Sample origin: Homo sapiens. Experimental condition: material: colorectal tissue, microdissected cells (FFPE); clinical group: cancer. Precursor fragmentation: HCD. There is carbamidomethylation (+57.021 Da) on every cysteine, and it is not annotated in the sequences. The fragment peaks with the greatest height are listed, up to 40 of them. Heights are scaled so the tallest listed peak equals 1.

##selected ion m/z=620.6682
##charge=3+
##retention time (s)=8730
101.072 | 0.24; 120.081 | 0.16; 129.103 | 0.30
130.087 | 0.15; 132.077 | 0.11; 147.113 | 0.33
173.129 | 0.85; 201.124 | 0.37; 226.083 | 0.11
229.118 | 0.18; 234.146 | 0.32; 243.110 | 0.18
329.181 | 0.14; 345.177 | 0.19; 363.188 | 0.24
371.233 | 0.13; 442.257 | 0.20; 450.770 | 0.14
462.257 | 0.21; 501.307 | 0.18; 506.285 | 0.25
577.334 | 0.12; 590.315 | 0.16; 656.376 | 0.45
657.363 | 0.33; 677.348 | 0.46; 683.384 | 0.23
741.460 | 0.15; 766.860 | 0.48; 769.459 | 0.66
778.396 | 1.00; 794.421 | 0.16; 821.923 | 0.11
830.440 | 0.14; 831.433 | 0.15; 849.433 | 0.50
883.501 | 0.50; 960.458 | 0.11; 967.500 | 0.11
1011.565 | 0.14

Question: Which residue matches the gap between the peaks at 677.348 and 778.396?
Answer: The gap comes to 101.048. The residue that fits is threonine (T), residue mass 101.048.

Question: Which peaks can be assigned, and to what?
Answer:
- y1, 147.113
- y2, 234.146
- y3, 363.188
- y4, 462.257
- y5, 590.315
- y6, 677.348
- y7, 778.396
- y8, 849.433
- y15 2+, 830.440
- b2, 201.124
- b6, 656.376
- b7, 769.459
- b8, 883.501
- b8 2+, 442.257
- b9, 1011.565
- b9 2+, 506.285
- y1-H2O, 129.103
- y1-NH3, 130.087
- y3-H2O, 345.177
- y9-NH3, 960.458
- y15-NH3 2+, 821.923
- a2, 173.129
- a7, 741.460
- internal-VE, 229.118
- internal-NQ, 243.110
- immonium Q, 101.072

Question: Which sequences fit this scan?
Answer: {"SILRDALNQATSQVESK": 0.99}

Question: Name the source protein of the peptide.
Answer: Ribosome-binding protein 1 (RRBP1, Q9P2E9), residues 803 to 819.

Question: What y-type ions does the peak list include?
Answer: y1, y2, y3, y4, y5, y6, y7, y8 and y15.

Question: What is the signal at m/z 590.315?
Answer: m/z 590.315 is y5: the last 5 residues (QVESK), charge 1+.